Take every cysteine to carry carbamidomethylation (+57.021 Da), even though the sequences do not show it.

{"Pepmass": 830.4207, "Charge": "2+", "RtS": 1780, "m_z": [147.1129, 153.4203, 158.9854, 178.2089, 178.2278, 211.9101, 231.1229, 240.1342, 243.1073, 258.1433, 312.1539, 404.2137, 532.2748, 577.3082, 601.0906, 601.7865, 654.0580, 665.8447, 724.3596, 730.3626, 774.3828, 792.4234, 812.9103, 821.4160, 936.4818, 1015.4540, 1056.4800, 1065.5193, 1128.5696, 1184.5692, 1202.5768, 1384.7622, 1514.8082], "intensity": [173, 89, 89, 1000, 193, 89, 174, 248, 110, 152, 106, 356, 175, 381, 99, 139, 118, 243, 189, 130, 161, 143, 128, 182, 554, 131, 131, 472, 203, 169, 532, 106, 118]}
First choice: LSEKHEGSFLQGAEK
Probability: 0.99
Modified residues: none
Precursor error: +0.3 ppm
Share of listed intensity explained: 59%
Backbone bonds with an ion: 9 of 14
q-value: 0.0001
Measured neutral mass: 1658.827 Da
Order taken from the database: L1-S2, G7-S8, F9-L10, G12-E14
Interpreted peaks:
mz,ion
147.1129,y1
404.2137,y4
532.2748,y5
792.4234,y7
936.4818,y9
1065.5193,y10
1202.5768,y11
601.7865,y11++
665.8447,y12++
730.3626,y13++
724.3596,b6
1128.5696,b10
258.1433,y2-H2O
1184.5692,y11-H2O
312.1539,b3-H2O
577.3082,b5-H2O
821.4160,p-H2O++

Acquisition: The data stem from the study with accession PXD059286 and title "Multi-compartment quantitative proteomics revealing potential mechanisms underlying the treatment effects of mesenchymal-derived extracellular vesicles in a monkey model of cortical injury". Sampled organism(s): Macaca mulatta. The sample: material: depleted plasma; health: cortical injury of primary motor cortex; time: 14 days after injury (before second infusion). The digesting enzyme was trypsin. Acquisition: HCD on Orbitrap Fusion Lumos.